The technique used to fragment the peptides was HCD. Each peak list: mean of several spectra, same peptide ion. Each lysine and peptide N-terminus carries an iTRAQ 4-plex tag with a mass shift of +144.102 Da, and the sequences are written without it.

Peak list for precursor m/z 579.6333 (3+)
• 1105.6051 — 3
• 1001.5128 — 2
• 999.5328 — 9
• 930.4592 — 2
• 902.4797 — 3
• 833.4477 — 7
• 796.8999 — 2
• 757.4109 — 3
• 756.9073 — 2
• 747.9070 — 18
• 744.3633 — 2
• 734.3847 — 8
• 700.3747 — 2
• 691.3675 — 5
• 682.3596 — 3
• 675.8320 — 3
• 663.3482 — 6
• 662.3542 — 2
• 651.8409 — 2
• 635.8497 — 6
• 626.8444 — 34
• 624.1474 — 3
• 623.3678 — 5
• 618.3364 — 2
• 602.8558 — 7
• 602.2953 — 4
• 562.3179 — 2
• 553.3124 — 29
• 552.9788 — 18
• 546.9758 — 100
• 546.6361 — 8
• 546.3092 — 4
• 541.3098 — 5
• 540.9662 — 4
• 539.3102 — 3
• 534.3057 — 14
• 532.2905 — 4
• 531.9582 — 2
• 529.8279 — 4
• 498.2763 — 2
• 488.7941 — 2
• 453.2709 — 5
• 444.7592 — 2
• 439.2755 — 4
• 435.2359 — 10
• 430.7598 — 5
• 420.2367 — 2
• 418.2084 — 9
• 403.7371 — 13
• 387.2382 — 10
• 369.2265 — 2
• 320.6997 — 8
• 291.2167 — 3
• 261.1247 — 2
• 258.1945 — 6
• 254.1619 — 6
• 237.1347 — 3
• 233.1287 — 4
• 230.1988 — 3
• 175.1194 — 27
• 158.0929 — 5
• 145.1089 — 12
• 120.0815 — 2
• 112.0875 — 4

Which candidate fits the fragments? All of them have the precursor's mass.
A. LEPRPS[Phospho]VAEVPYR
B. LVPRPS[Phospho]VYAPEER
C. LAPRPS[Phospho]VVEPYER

A. The matched b and y ions number 13 for A, 2 for B and 3 for C.

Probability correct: 0.99
Ions assigned:
- 175.1194: y1
- 435.2359: y3
- 534.3057: y4
- 663.3482: y5
- 734.3847: y6
- 833.4477: y7
- 675.8320: y11²⁺
- 258.1945: b1
- 387.2382: b2
- 320.6997: b4²⁺
- 369.2265: b5²⁺
- 602.2953: b9²⁺
- 651.8409: b10²⁺
- 158.0929: y1-NH3
- 418.2084: y3-NH3
- 902.4797: y8-H3PO4
- 999.5328: y9-H3PO4
- 626.8444: y11-H3PO4²⁺
- 623.3678: b4-NH3
- 403.7371: b6-H3PO4²⁺
- 453.2709: b7-H3PO4²⁺
- 488.7941: b8-H3PO4²⁺
- 553.3124: b9-H3PO4²⁺
- 230.1988: a1
- 546.9758: parent-H3PO4³⁺
- 233.1287: int. PY-CO
- 254.1619: int. PR
- 261.1247: int. PY
- 112.0875: imm(R-NH3)
- 145.1089: whole tag